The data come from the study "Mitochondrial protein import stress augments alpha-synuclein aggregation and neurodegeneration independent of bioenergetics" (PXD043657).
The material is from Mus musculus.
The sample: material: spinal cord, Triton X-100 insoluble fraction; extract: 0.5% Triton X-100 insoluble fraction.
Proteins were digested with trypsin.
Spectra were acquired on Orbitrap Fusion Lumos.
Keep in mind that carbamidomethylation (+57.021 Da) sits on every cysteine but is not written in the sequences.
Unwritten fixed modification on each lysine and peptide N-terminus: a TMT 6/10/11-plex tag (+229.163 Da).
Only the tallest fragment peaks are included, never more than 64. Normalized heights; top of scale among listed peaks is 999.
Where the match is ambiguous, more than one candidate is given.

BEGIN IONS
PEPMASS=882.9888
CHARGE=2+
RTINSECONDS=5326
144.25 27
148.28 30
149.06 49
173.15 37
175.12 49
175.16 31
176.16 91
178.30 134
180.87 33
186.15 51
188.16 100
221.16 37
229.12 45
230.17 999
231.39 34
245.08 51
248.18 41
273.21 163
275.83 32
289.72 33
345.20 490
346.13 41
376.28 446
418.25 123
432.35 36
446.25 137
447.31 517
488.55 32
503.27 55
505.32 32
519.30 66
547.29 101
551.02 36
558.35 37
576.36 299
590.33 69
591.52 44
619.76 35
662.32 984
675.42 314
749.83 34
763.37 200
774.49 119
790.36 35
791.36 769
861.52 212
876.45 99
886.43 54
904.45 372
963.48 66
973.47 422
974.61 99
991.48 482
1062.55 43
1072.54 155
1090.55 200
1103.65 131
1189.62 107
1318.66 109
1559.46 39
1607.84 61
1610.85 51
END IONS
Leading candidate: DTTDELSVVEAK
Probability correct: 0.99
Alternatives: none close
Modified residues: only the fixed ones | Theoretical neutral mass: 1763.9559 Da | Explained intensity: 84% | Order not shown by the fragments: none
Ions assigned: 376.28 is y1+ +K; 447.31 is y2+ +A; 576.36 is y3+ +E; 675.42 is y4+ +V; 774.49 is y5+ +V; 861.52 is y6+ +S; 974.61 is y7+ +L; 1103.65 is y8+ +E; 345.20 is b1+ +D; 446.25 is b2+ +T; 547.29 is b3+ +T; 662.32 is b4+ +D; 791.36 is b5+ +E; 904.45 is b6+ +L; 991.48 is b7+ +S; 1090.55 is b8+ +V; 1189.62 is b9+ +V; 1318.66 is b10+ +E; 558.35 is y3-H2O+; 886.43 is b6-H2O+; 973.47 is b7-H2O+; 1072.54 is b8-H2O+; 418.25 is a2+; 519.30 is a3+; 763.37 is a5+; 876.45 is a6+; 963.48 is a7+; 1062.55 is a8+; 229.12 is internal VE; 245.08 is internal DE; 346.13 is internal TDE; 230.17 is cleaved tag